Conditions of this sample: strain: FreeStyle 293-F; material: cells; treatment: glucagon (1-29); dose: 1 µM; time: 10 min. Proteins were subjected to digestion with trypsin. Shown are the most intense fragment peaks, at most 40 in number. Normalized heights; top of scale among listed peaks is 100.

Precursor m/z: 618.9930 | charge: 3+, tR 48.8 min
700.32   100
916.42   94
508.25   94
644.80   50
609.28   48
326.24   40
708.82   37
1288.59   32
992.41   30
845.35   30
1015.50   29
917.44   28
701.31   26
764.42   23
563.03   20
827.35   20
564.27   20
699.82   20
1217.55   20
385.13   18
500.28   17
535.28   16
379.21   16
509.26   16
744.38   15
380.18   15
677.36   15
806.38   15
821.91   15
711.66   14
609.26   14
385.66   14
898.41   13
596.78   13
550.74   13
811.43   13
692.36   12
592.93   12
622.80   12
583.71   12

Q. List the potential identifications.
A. VILIQASDVGDVHEGFR
Probability: 99%

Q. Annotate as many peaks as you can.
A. 379.21 is y3 +GFR | 508.25 is y4 +E | 744.38 is y6 +VH | 916.42 is y8 +GD | 1015.50 is y9 +V | 1217.55 is y11 +SD | 609.28 is y11++ | 1288.59 is y12 +A | 644.80 is y12++ | 708.82 is y13++ +Q | 821.91 is y15++ +LI | 326.24 is b3 +VIL | 898.41 is y8-H2O | 699.82 is y13-H2O++ | 700.32 is y13-NH3++

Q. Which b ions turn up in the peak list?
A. b3.

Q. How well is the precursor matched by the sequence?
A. A theoretical m/z of 618.9951 puts the error at -3.4 ppm.

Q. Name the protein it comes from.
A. Gasdermin-A (GSDMA, Q96QA5), residues 242 to 258.

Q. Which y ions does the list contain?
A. y3, y4, y6, y8, y9, y11, y12, y13 and y15.